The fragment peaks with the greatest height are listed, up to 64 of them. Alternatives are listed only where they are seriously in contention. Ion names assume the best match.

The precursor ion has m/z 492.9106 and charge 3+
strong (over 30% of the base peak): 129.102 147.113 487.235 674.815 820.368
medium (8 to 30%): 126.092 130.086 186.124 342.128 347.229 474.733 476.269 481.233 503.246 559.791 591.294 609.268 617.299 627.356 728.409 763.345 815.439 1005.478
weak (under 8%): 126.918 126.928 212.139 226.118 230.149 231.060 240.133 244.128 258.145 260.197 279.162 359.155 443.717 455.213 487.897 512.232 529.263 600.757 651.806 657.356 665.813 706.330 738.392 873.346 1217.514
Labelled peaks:
147.113: y1
260.197: y2
347.229: y3
476.269: y4
591.294: y5
706.330: y6
763.345: y7
820.368: y8
474.733: y9^2+
1005.478: y10
503.246: y10^2+
559.791: y11^2+
617.299: y12^2+
674.815: y13^2+
244.128: b2
359.155: b3
529.263: b5
657.356: b6
443.717: b9^2+
1217.514: b12
609.268: b12^2+
665.813: b13^2+
129.102: y1-H2O
130.086: y1-NH3
226.118: b2-H2O
342.128: b3-NH3
455.213: b4-NH3
512.232: b5-NH3
600.757: b12-NH3^2+
487.235: p-NH3^3+
186.124: int. GK
231.060: int. DD
Shortlist: {"KDDLGKGGDDESLK": 0.99}
PTMs: none | Calculated mass: 1475.7104 Da | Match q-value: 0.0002 | Observed mass: 1475.710 Da | Residues the ladder does not order: none

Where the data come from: Protease for the digest: trypsin. Dissociation method: HCD.